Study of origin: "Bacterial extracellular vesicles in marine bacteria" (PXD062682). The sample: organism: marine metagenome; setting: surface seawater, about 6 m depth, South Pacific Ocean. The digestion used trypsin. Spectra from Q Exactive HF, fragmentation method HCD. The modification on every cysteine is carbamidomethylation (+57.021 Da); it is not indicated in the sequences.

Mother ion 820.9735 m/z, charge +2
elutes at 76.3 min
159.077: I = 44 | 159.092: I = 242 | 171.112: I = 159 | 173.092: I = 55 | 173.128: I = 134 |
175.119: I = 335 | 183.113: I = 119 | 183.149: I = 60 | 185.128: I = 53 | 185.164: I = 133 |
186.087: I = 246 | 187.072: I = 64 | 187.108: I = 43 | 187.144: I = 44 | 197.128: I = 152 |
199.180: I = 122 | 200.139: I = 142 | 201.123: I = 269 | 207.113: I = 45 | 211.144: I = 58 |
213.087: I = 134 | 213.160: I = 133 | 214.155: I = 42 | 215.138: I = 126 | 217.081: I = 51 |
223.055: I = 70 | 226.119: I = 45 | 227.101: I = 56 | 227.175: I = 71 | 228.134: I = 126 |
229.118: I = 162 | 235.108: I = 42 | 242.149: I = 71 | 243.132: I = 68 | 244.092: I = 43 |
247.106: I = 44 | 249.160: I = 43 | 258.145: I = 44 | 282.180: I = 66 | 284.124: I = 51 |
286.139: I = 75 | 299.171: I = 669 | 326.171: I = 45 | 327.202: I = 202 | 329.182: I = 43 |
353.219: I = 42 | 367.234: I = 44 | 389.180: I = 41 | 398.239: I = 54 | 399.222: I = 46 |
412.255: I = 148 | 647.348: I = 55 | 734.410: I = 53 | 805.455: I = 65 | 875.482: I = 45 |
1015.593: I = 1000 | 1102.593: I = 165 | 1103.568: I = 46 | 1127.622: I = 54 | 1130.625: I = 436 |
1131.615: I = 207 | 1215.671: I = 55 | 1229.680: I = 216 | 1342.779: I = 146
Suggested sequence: IGQLVDPLALEVAFR (confident, 99%)
Modified residues: none
Formula: C76H125N19O21
Calculated mass: 1639.9297 Da
Intensity explained: 61%
Cleavages seen: 7 of 14
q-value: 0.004
Neutral mass: 1639.932 Da
Stretches of unproven order: I1-G2, P7-L8, A9-F14
Assignments: 171.11 = b2; 175.12 = y1; 183.15 = internal-PL-28; 185.13 = internal-LA; 185.16 = internal-LV-28; 186.09 = internal-GQ; 201.12 = internal-EV-28; 211.14 = internal-PL; 213.09 = internal-DP; 213.16 = internal-LV; 214.16 = internal-QL-28; 215.14 = internal-LE-28; 229.12 = internal-EV; 242.15 = internal-QL; 243.13 = internal-LE; 282.18 = internal-PLA; 299.17 = b3; 326.17 = internal-DPL; 398.24 = internal-GQLV; 412.26 = b4; 805.46 = y7; 1015.59 = y9; 1130.63 = y10; 1229.68 = y11; 1342.78 = y12